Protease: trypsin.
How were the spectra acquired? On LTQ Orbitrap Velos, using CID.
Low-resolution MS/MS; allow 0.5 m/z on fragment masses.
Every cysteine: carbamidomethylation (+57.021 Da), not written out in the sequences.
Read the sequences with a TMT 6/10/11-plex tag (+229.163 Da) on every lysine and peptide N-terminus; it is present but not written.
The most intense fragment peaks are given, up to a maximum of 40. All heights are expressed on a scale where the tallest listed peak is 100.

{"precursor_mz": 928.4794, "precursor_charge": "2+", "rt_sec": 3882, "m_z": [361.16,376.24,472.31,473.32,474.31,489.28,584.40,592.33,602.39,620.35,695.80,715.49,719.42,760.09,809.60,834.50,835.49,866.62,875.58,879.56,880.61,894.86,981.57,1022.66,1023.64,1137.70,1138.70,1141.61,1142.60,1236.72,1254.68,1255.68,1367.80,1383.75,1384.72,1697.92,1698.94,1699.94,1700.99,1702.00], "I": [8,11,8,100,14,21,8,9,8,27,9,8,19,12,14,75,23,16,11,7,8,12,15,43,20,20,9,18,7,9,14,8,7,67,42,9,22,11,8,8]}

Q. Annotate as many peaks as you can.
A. y1 +K (376.24) | y2 +P (473.32) | y4 +LE (715.49) | y5 +C (875.58) | y6 +F (1022.66) | y7 +D (1137.70) | y8 +V (1236.72) | y9 +M (1367.80) | b1 +M (361.16) | b2 +Q (489.28) | b3 +M (620.35) | b4 +V (719.42) | b5 +D (834.50) | b6 +F (981.57) | b7 +C (1141.61) | b8 +L (1254.68) | b9 +E (1383.75) | y3-H2O (584.40) | b2-NH3 (472.31) | a3 (592.33) | b3-H2O or y3 (602.39) | y2 M+1 (474.31) | b5 M+1 (835.49) | y6 M+1 (1023.64) | y7 M+1 (1138.70) | b7 M+1 (1142.60) | b8 M+1 (1255.68) | b9 M+1 (1384.72)

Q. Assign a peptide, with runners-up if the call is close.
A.
- MQMVDFCLEPK (confidence 0.99)

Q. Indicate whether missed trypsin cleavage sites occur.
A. Missed cleavages: none.

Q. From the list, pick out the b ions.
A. b1, b2, b3, b4, b5, b6, b7, b8 and b9.

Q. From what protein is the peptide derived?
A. Oxygen-evolving enhancer protein (PCAL00307_LOCUS11208, A0A7S3ZVY1), residues 114 to 124; the same sequence is also encoded elsewhere (other genes: 2).